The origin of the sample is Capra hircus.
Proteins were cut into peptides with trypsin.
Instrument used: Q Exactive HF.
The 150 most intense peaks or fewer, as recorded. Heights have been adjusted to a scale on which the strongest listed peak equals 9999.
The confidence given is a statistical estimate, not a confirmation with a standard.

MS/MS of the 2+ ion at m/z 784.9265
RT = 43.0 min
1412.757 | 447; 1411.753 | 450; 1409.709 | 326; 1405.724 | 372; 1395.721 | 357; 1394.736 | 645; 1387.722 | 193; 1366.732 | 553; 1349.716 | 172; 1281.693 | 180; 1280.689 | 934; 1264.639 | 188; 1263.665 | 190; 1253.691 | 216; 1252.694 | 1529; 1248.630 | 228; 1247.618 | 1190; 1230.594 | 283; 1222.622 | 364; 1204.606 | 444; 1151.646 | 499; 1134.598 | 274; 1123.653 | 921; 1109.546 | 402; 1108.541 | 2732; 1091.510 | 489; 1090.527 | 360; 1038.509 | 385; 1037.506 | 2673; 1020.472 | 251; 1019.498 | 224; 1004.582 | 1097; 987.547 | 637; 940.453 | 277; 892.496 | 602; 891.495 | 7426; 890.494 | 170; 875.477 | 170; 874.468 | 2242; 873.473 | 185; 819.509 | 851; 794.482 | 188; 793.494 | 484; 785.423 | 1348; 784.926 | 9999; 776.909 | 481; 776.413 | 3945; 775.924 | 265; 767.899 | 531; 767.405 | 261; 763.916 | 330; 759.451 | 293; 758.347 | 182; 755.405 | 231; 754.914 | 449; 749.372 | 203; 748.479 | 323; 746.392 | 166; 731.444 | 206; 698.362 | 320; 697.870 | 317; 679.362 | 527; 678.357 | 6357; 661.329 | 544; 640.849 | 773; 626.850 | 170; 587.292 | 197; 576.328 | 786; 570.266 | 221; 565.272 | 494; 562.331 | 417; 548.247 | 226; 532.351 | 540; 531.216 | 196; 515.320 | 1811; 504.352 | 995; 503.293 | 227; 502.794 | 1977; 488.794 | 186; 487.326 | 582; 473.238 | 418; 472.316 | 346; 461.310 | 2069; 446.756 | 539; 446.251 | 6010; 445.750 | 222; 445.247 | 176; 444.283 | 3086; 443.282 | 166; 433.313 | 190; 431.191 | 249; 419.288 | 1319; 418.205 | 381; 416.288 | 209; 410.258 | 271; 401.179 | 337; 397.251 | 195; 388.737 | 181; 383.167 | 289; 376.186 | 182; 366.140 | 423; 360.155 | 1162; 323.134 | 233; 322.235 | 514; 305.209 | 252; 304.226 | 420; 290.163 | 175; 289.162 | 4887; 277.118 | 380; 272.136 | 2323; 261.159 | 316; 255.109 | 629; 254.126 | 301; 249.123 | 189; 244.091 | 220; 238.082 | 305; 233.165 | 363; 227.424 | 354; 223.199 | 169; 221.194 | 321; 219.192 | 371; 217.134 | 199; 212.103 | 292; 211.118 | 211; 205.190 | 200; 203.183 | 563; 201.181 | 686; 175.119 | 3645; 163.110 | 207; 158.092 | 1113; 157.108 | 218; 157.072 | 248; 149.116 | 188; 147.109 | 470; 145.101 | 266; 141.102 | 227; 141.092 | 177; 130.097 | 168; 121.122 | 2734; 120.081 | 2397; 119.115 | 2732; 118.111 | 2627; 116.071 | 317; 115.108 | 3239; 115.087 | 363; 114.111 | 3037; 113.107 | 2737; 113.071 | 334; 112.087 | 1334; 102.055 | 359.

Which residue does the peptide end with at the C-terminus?
Arginine, written R.

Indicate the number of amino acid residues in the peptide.
10 residues in total.

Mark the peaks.
175.12 is y1, 289.16 is y2, 418.21 is y3, 565.27 is y4, 678.36 is y5, 940.45 is y7, 1037.51 is y8, 1108.54 is y9, 461.31 is b1, 532.35 is b2, 891.50 is b5, 446.25 is b5^2, 1004.58 is b6, 502.79 is b6^2, 1151.65 is b7, 576.33 is b7^2, 1280.69 is b8, 640.85 is b8^2, 1394.74 is b9, 697.87 is b9^2, 157.11 is y1-H2O, 158.09 is y1-NH3, 272.14 is y2-NH3, 401.18 is y3-NH3, 548.25 is y4-NH3, 661.33 is y5-NH3, 1019.50 is y8-H2O, 1020.47 is y8-NH3, 1090.53 is y9-H2O, 1091.51 is y9-NH3, 515.32 is b2-NH3, 759.45 is b4-NH3, 874.47 is b5-NH3, 987.55 is b6-NH3, 1263.67 is b8-NH3, 433.31 is a1, 504.35 is a2, 1123.65 is a7, 1252.69 is a8, 1366.73 is a9, 775.92 is precursor-H2O^2, 776.41 is precursor-NH3^2, 784.93 is precursor^2, 233.17 is internal LF-CO, 244.09 is internal EN, 249.12 is internal FE-CO, 261.16 is internal LF, 277.12 is internal FE, 360.16 is internal PFD, 376.19 is internal FDL, 431.19 is internal APFD, 473.24 is internal PFDL, 102.06 is Imm-E, 112.09 is Imm-R-NH3, 113.11 is tag reporter, 114.11 is tag reporter, 115.11 is tag reporter, 118.11 is tag reporter, 119.12 is tag reporter, 121.12 is tag reporter, 290.16 is y2+i, 446.76 is b5^2+i, 503.29 is b6^2+i, 679.36 is y5+i, 776.91 is precursor-NH3^2+i, 785.42 is precursor^2+i, 875.48 is b5-NH3+i, 892.50 is b5+i, 1038.51 is y8+i, 1109.55 is y9+i, 1253.69 is a8+i, 1281.69 is b8+i

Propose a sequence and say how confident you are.
#1 [iTRAQ8plex]-RAPFDLFENR, confident, 99%

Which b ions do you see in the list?
b1, b2, b5, b6, b7, b8 and b9.

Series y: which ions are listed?
y1, y2, y3, y4, y5, y7, y8 and y9.